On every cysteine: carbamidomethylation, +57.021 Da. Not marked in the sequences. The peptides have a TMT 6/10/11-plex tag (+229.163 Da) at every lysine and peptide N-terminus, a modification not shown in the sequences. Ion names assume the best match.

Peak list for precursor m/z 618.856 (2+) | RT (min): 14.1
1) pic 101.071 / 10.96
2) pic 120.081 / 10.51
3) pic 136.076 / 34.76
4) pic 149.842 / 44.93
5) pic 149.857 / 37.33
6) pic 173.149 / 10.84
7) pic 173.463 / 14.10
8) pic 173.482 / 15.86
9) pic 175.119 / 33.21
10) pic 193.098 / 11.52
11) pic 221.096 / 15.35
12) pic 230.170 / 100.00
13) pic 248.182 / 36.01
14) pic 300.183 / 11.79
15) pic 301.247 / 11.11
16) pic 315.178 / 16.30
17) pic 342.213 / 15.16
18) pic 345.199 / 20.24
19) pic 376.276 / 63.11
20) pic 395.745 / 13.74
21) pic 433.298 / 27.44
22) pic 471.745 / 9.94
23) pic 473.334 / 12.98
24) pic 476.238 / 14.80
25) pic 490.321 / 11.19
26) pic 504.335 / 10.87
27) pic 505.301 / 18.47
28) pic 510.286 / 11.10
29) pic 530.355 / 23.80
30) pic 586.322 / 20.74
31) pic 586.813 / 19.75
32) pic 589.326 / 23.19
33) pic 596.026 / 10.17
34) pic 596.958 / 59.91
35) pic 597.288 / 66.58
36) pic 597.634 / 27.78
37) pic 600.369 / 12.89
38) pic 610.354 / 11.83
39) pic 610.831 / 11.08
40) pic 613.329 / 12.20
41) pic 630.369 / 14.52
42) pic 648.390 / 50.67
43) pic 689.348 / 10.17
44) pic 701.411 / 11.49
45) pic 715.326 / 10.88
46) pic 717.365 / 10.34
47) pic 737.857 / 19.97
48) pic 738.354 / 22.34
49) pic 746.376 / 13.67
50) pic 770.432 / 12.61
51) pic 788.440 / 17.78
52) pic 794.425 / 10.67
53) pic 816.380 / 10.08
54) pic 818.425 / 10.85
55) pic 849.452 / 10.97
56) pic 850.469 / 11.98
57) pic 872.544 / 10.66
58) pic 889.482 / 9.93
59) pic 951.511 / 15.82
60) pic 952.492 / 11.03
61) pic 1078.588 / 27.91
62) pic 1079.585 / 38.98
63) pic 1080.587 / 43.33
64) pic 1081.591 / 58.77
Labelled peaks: {"376.276": "y1", "433.298": "y2", "490.321": "y3", "648.390": "y5", "345.199": "b1", "476.238": "b2", "589.326": "b3", "230.170": "intact tag"}
Peptide candidates:
- DMIASGGK - very strong
Calculated mass: 1235.6950 Da
Cleavages seen: 6 of 7
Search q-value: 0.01
Order not fixed by the main ion series: A4-S5

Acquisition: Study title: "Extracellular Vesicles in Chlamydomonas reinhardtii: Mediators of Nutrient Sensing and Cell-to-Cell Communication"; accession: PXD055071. Sample organism: Chlamydomonas reinhardtii. The sample: material: extracellular vesicles from culture medium. The digest was prepared with trypsin. Setup: Orbitrap Fusion, HCD.